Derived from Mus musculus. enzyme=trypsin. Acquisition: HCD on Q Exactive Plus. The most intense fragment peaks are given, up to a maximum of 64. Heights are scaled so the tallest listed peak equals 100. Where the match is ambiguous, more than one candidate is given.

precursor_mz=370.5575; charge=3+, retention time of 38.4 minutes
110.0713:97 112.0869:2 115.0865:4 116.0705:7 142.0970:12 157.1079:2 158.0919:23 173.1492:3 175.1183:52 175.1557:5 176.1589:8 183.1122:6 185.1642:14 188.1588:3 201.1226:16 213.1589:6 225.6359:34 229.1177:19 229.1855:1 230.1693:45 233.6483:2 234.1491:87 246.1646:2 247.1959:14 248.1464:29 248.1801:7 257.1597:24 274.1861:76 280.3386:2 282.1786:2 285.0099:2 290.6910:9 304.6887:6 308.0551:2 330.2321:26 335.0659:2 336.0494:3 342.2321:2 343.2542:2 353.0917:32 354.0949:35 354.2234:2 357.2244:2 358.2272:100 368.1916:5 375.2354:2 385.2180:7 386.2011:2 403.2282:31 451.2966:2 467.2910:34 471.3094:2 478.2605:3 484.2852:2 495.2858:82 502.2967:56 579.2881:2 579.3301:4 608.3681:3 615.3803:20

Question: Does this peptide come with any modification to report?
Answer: Yes. What should be reported: a TMT 6/10/11-plex tag on the N-terminus.

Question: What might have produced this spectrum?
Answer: [+229.1629]-QHLVEVR (confidence 0.99)

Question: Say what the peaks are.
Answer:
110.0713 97 immonium H
112.0869 2 immonium R-NH3
115.0865 4 ?
116.0705 7 ?
142.0970 12 ?
157.1079 2 y_1-H2O
158.0919 23 y_1-NH3
173.1492 3 ?
175.1183 52 y_1
175.1557 5 ?
176.1589 8 ?
183.1122 6 ?
185.1642 14 LV-CO internal
188.1588 3 ?
201.1226 16 VE-CO internal
213.1589 6 LV internal
225.6359 34 ?
229.1177 19 VE internal
229.1855 1 ?
230.1693 45 intact tag
233.6483 2 ?
234.1491 87 ?
246.1646 2 ?
247.1959 14 ?
248.1464 29 b_2(2+)
248.1801 7 ?
257.1597 24 y_2-NH3
274.1861 76 y_2
280.3386 2 ?
282.1786 2 ?
285.0099 2 ?
290.6910 9 ?
304.6887 6 b_3(2+)
308.0551 2 ?
330.2321 26 a_1
335.0659 2 ?
336.0494 3 ?
342.2321 2 ?
343.2542 2 ?
353.0917 32 ?
354.0949 35 ?
354.2234 2 b_4(2+)
357.2244 2 ?
358.2272 100 b_1
368.1916 5 ?
375.2354 2 ?
385.2180 7 y_3-H2O
386.2011 2 y_3-NH3
403.2282 31 y_3
451.2966 2 ?
467.2910 34 a_2
471.3094 2 ?
478.2605 3 b_2-NH3
484.2852 2 y_4-H2O
495.2858 82 b_2
502.2967 56 y_4
579.2881 2 ?
579.3301 4 ?
608.3681 3 b_3
615.3803 20 y_5

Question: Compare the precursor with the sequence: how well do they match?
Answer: Referenced to the computed m/z of 370.5591, the error is -4.4 ppm.

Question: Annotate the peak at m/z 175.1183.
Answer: Ion y_1 is the peak at m/z 175.1183: the last residue (R), charge 1+.